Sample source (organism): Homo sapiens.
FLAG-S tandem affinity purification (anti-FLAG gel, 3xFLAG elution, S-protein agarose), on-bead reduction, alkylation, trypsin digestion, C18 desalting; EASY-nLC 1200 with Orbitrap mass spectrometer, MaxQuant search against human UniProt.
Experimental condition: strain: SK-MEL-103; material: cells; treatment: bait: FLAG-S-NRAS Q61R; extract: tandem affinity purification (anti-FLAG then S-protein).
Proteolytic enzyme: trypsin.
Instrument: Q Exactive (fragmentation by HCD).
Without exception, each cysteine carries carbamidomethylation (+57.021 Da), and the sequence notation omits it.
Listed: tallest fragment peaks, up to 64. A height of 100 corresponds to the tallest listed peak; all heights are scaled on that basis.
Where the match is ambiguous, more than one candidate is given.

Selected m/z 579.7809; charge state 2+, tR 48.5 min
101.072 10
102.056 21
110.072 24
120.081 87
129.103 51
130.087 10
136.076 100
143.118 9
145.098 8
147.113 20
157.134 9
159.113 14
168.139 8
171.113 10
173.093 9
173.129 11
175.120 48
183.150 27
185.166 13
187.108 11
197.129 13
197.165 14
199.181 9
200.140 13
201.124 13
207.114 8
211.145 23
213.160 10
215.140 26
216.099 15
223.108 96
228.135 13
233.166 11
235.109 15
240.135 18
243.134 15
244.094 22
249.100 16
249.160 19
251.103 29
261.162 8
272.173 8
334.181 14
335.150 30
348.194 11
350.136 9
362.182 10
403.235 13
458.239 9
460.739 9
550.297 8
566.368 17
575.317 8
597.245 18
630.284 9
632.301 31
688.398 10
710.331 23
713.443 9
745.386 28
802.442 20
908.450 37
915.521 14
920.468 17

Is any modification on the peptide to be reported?
No.

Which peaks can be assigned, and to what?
{"imm. Y": 136.08, "y1+": 175.12, "a2+": 223.11, "b2+": 251.10, "y3+": 403.24, "y5+": 632.30, "y6+": 745.39, "y7+": 908.45}

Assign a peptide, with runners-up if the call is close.
SYYLNDLDR - 99%

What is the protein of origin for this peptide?
Guanine nucleotide-binding protein G(i) subunit alpha-3 (GNAI3, P08754), residues 153 to 161.

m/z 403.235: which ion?
m/z 403.235 represents y3+, namely the last 3 residues (LDR), charge 1+.

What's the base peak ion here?
mz=136.076; ion=imm. Y; description=the immonium ion of tyrosine